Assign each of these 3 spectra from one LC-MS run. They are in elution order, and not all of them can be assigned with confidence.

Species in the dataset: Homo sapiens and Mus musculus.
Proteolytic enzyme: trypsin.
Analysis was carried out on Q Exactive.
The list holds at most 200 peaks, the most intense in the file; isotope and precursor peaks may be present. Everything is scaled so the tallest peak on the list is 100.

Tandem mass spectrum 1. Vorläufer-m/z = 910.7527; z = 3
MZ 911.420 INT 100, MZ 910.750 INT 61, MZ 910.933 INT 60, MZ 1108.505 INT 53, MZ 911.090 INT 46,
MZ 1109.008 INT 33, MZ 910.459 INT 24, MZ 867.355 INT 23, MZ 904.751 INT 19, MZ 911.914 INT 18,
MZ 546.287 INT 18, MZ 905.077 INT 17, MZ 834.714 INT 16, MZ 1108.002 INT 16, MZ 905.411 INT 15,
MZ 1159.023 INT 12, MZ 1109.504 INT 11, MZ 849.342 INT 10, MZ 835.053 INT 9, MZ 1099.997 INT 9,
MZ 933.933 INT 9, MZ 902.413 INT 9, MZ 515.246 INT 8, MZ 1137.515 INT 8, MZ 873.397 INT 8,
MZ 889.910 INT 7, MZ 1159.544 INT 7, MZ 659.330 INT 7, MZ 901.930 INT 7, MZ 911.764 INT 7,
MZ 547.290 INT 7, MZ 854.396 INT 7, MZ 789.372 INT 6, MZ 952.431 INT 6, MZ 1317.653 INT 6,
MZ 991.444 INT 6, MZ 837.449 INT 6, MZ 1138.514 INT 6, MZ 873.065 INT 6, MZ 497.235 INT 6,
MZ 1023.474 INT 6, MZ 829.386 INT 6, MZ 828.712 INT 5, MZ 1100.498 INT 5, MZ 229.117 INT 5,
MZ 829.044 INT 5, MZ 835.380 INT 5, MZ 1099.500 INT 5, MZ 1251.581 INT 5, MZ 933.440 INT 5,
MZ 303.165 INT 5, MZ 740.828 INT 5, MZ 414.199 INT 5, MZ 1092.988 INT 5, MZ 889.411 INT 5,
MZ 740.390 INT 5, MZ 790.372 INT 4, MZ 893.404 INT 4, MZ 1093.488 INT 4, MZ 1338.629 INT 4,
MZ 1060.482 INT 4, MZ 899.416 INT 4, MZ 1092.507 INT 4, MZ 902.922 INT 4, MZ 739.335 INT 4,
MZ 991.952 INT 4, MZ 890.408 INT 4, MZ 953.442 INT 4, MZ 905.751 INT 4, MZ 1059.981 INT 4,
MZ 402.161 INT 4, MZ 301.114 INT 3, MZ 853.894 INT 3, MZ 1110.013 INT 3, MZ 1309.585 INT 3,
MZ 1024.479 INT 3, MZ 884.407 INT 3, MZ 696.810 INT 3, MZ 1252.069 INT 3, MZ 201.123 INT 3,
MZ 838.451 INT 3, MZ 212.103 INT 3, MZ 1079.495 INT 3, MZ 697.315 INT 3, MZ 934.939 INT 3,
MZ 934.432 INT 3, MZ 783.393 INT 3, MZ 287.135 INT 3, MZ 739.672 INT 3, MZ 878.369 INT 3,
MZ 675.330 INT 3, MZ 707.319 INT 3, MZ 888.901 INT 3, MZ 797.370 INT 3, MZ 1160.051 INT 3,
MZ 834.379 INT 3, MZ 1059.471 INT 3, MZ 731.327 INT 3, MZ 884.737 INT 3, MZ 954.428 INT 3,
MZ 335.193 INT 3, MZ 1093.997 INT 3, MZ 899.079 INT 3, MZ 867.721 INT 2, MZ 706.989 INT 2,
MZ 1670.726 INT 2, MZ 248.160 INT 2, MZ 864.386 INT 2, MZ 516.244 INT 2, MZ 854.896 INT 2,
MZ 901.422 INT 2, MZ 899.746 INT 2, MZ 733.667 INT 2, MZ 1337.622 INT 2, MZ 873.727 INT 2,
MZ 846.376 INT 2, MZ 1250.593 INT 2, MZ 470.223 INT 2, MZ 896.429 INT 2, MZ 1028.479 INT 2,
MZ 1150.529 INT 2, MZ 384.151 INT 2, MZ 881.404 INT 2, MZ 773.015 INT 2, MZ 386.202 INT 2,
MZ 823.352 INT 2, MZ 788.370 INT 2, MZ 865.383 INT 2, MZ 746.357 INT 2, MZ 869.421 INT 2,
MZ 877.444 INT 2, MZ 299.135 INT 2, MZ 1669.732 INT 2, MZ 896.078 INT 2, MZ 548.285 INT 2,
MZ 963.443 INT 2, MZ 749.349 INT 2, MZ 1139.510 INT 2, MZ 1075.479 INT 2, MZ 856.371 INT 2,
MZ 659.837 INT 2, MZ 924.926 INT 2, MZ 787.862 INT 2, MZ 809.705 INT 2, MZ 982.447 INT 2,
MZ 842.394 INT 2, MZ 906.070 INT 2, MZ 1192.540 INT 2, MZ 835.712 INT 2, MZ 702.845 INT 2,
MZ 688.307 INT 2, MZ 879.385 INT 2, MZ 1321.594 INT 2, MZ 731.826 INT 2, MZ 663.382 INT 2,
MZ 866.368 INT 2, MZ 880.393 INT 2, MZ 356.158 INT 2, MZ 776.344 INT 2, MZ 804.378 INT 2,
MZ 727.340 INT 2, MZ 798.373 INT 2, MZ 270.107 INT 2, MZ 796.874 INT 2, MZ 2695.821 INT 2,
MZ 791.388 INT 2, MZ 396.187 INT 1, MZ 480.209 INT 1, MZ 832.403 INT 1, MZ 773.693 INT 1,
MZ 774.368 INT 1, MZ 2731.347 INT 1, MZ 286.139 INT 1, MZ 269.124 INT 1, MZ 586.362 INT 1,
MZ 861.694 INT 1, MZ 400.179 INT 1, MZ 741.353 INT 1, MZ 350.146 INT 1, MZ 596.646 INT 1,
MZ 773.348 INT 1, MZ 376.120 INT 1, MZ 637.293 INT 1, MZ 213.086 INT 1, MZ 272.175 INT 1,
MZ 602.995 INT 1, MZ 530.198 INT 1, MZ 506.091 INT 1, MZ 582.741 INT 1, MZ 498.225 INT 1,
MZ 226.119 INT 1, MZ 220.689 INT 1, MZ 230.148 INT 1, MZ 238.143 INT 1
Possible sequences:
1. LDGQTPHDERQ[Deamidated]DSINAYNEPNSTK 50%
2. LDGQTPHDERQDSINAYNEPNSTK via the M+1 peak 20%
Annotated peaks, assuming the first: 201.123 a2; 212.103 int PN; 229.117 b2; 230.148 y2-18; 248.160 y2; 269.124 int GQT-18; 286.139 b3; 287.135 int GQT; 299.135 int PNS; 301.114 int DGQ; 335.193 y3; 350.146 int PHD; 386.202 a4; 396.187 b4-18; 402.161 int DGQT; 414.199 b4; 497.235 b5-18; 498.225 b5-17; 515.246 b5; 516.244 b5 M+1; 546.287 y5; 547.290 y5 M+1; 675.330 y6; 688.307 b12-18^2; 740.828 b13^2; 749.349 b7; 788.370 b14-18^2; 789.372 y7; 790.372 y7 M+1; 797.370 b14^2; 834.714 y22^3; 835.053 y22^3 M+1; 846.376 b8-18; 854.396 b15^2; 854.896 b15^2 M+1; 864.386 b8; 865.383 b8 M+1; 869.421 y15^2; 881.404 b16-17^2; 889.910 b16^2; 890.408 b16^2 M+1; 904.751 precursor-18^3; 905.077 precursor-18^3 M+1; 905.411 precursor-18^3 M+2; 905.751 precursor-18^3 M+3; 910.750 precursor^3; 911.090 precursor^3 M+1; 911.420 precursor^3 M+2; 924.926 y16-18^2; 933.933 y16^2; 934.432 y16^2 M+1; 934.939 y16^2 M+2; 952.431 y8; 953.442 y8 M+1; 982.447 y17-18^2; 991.444 y17^2; 991.952 y17^2 M+1; 1023.474 y9; 1024.479 y9 M+1; 1092.988 b19^2; 1093.488 b19^2 M+1; 1093.997 b19^2 M+2; 1099.500 y19-18^2; 1099.997 y19-17^2; 1100.498 y19-17^2 M+1; 1108.505 y19^2; 1109.008 y19^2 M+1; 1109.504 y19^2 M+2; 1110.013 y19^2 M+3; 1137.515 y10; 1138.514 y10 M+1; 1139.510 y10 M+2; 1150.529 y20-17^2; 1159.023 y20^2; 1250.593 y11; 1251.581 y22^2; 1337.622 y12

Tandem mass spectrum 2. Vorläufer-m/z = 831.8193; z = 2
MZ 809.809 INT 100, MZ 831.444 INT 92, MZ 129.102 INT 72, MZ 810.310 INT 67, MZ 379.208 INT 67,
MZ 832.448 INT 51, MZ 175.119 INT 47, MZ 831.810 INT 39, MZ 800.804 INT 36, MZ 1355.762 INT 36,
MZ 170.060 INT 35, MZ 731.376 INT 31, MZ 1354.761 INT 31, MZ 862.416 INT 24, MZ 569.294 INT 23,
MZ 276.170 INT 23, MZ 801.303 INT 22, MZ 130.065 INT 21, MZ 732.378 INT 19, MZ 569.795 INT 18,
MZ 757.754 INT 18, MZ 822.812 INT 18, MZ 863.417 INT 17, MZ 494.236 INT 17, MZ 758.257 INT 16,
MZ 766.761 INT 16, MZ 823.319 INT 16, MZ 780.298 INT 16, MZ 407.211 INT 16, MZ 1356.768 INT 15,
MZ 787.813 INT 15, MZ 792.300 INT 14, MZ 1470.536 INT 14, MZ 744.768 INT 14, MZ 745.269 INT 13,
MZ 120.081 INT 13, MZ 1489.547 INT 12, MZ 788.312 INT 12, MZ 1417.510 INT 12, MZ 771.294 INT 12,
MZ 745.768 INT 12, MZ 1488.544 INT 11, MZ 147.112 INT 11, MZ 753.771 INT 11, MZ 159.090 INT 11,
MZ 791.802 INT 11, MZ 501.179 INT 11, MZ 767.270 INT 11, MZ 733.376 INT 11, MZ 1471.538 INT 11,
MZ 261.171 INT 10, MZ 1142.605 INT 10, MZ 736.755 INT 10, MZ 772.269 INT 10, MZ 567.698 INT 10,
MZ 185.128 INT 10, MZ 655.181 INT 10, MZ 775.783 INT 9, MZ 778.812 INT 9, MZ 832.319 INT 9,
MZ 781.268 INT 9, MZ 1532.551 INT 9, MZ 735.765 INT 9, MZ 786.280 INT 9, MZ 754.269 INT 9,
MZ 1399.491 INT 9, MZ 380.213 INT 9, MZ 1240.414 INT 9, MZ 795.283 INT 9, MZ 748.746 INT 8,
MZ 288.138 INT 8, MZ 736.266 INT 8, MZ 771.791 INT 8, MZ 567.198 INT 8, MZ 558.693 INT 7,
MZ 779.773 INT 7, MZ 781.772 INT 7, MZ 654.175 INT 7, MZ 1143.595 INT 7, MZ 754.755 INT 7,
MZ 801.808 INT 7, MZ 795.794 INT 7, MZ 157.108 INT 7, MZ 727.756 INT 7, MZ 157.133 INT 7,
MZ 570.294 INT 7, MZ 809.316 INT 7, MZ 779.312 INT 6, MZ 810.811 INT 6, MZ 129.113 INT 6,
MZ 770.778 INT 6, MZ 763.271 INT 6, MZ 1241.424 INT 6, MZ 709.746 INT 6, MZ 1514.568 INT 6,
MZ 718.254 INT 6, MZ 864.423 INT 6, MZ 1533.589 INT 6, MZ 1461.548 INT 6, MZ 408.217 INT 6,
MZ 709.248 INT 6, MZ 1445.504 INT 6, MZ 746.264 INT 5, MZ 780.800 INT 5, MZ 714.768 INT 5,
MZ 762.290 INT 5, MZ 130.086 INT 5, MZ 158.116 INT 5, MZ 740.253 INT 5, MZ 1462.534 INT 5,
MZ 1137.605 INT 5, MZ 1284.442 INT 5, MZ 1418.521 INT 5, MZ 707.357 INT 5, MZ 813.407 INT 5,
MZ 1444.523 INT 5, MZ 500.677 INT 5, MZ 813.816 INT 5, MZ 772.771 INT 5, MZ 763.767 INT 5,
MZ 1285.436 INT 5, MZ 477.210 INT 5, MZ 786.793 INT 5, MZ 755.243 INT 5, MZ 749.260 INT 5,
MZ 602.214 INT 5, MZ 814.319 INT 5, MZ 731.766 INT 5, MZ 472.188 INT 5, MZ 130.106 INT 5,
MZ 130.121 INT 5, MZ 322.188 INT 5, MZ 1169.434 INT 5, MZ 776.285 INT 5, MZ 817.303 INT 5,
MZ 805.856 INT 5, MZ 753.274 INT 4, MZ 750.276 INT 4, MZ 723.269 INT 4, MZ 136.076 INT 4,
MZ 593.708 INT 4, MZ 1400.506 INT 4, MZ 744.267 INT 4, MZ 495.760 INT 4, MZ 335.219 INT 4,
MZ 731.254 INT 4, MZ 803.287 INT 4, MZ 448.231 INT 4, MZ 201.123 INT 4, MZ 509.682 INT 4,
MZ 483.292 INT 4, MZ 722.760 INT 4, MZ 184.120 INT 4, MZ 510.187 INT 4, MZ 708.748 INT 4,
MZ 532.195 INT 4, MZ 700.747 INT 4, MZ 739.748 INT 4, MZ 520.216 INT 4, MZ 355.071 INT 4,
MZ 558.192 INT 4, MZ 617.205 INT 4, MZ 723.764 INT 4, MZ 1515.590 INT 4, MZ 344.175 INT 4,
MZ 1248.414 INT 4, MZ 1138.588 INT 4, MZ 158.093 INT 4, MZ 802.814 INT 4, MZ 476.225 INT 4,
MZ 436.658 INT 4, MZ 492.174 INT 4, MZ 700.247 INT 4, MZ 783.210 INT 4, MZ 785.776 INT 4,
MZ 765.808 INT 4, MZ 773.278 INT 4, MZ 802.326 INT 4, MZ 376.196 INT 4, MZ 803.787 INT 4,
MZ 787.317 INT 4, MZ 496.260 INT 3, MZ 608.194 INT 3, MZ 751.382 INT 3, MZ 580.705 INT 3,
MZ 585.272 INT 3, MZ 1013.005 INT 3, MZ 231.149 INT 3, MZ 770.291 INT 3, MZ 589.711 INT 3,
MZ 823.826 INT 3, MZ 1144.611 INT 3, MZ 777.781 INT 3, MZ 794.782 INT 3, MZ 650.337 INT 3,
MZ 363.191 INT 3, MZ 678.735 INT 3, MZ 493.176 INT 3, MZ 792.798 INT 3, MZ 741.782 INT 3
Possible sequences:
1. IAWDDEETRDGFR + an iron(III) ion in place of three protons (+52.911 Da) (site open) 90%
Annotated peaks: 120.081 imm(F); 129.113 imm(R); 157.108 y1-18; 157.133 a2; 158.093 y1-17; 159.090 imm(W); 175.119 y1; 185.128 b2; 322.188 y2; 376.196 y6^2; 379.208 y3; 380.213 y3 M+1; 476.225 y4-18; 477.210 y4-17; 494.236 y4; 650.337 y5; 654.175 b5; 731.254 y11-17^2; 735.765 b12-18^2; 736.266 b12-18^2 M+1; 744.768 b12^2; 745.269 b12^2 M+1; 745.768 b12^2 M+2; 746.264 b12^2 M+3; 751.382 y6; 766.761 y12-17^2; 783.210 b6; 822.812 precursor-18^2; 823.319 precursor-18^2 M+1; 823.826 precursor-18^2 M+2; 862.416 y7-18; 863.417 y7-18 M+1; 864.423 y7-18 M+2; 1284.442 b10; 1285.436 b10 M+1; 1470.536 b12-18; 1471.538 b12-18 M+1; 1488.544 b12; 1489.547 b12 M+1; 1532.551 y12-17

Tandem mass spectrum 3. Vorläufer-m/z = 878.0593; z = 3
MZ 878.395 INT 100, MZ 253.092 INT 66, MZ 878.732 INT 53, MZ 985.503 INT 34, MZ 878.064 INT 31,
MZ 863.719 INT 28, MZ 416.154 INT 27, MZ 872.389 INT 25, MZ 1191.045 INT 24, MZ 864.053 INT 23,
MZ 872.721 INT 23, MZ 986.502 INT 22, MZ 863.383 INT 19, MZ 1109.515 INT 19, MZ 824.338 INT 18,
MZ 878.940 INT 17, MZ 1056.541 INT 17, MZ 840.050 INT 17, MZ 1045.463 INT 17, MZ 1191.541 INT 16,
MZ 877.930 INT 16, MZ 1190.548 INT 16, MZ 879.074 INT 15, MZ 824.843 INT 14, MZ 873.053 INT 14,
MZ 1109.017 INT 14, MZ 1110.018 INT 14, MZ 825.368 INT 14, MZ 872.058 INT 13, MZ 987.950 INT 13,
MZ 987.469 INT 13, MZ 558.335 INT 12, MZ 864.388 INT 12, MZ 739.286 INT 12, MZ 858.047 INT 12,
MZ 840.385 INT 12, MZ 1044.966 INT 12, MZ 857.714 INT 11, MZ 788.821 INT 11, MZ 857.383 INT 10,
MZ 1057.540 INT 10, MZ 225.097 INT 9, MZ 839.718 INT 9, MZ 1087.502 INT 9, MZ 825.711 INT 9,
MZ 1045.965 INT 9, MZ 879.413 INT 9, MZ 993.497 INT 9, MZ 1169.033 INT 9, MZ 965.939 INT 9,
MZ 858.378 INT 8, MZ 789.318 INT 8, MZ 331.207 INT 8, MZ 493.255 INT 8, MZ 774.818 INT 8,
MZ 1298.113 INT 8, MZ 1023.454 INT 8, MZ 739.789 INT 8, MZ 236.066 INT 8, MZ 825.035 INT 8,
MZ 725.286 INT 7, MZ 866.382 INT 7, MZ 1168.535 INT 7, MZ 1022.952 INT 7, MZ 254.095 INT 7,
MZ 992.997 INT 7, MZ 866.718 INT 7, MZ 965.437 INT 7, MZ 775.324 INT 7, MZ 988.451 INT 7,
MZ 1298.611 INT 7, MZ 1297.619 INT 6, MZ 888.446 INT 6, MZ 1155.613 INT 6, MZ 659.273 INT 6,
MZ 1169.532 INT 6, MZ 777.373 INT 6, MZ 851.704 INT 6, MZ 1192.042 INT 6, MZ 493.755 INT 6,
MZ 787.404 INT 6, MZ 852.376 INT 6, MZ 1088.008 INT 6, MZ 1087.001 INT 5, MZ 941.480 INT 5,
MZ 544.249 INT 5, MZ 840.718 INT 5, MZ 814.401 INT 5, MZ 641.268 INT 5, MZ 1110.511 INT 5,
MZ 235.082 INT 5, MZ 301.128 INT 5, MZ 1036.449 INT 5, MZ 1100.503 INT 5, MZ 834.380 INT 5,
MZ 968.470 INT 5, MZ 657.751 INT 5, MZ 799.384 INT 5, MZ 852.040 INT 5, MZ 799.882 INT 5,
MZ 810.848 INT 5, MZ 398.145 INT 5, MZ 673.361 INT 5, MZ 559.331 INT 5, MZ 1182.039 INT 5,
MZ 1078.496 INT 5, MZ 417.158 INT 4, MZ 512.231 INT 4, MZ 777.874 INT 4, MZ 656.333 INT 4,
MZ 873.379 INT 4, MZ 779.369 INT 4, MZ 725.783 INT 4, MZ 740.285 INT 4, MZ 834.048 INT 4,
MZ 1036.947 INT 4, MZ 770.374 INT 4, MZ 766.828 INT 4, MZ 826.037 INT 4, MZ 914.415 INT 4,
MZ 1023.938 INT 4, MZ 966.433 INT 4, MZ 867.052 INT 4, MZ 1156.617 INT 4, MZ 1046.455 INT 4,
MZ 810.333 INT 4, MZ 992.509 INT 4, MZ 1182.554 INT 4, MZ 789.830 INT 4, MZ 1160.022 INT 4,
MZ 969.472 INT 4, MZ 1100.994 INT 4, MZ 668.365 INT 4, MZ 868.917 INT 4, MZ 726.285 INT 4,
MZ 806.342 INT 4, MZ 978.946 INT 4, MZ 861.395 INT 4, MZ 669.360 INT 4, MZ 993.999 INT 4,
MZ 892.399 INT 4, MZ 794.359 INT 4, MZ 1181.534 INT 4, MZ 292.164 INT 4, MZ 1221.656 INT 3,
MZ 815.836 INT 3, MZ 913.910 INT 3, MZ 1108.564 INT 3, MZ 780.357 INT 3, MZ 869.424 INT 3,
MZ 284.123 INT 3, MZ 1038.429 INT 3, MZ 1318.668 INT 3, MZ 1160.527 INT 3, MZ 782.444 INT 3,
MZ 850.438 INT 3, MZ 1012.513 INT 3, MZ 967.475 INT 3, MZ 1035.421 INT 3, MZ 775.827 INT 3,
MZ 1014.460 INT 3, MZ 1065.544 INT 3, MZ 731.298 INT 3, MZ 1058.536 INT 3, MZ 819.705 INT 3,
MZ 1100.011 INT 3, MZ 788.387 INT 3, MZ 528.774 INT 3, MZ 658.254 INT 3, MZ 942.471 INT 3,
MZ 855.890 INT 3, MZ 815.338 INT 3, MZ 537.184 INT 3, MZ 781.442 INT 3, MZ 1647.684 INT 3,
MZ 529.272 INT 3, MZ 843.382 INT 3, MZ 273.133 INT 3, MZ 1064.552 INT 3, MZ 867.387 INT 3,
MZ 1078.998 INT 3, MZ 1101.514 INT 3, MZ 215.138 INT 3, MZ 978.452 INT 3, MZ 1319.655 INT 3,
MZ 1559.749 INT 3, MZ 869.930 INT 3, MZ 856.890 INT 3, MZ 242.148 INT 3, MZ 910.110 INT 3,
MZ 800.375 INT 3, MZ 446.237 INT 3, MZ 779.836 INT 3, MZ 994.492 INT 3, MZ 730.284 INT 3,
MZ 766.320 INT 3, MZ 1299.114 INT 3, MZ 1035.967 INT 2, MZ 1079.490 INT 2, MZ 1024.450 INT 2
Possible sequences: unknown